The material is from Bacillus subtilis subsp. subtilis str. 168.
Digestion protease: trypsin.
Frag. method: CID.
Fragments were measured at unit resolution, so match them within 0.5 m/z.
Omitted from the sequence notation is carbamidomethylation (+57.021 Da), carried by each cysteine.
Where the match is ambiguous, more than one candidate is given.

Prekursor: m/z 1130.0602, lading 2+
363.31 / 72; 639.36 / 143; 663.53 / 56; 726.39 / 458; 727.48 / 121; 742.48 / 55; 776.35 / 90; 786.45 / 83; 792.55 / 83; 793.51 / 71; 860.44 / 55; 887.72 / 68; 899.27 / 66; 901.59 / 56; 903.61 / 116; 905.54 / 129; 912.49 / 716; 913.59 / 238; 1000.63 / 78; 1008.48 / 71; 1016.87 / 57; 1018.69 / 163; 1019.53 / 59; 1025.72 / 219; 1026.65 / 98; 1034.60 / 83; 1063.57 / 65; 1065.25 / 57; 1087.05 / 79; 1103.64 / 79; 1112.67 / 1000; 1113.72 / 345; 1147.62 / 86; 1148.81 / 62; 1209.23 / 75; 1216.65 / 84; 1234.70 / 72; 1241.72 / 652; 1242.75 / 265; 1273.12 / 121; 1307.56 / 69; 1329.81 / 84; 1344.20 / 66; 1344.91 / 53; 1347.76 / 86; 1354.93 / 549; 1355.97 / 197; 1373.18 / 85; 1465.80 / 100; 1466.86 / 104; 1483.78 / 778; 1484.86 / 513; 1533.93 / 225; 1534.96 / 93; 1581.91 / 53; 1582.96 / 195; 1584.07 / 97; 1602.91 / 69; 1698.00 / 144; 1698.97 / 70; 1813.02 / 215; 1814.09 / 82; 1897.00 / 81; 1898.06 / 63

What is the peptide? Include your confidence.
1. ILGYDDVELESLWSYLTDK (0.99)

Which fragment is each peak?
363.31: y3
639.36: y5
726.39: y6
912.49: y7
1025.72: y8
1112.67: y9
1241.72: y10
1354.93: y11
1483.78: y12
742.48: y12(2+)
1582.96: y13
1698.00: y14
1813.02: y15
776.35: b7
905.54: b8
1018.69: b9
1147.62: b10
1234.70: b11
1347.76: b12
1533.93: b13
1897.00: b16
1465.80: y12-H2O
1466.86: y12-NH3
887.72: b8-H2O
1000.63: b9-H2O
1216.65: b11-H2O
1329.81: b12-H2O
1602.91: b14-H2O
727.48: y6 13C
913.59: y7 13C
1019.53: b9 13C
1026.65: y8 13C
1113.72: y9 13C
1148.81: b10 13C
1242.75: y10 13C
1355.97: y11 13C
1484.86: y12 13C
1534.96: b13 13C
1584.07: y13 13C
1698.97: y14 13C
1814.09: y15 13C
1898.06: b16 13C

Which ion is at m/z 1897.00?
For m/z 1897.00, the assignment is b16: the first 16 residues (ILGYDDVELESLWSYL), charge 1+.

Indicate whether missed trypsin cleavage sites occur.
Count: 0.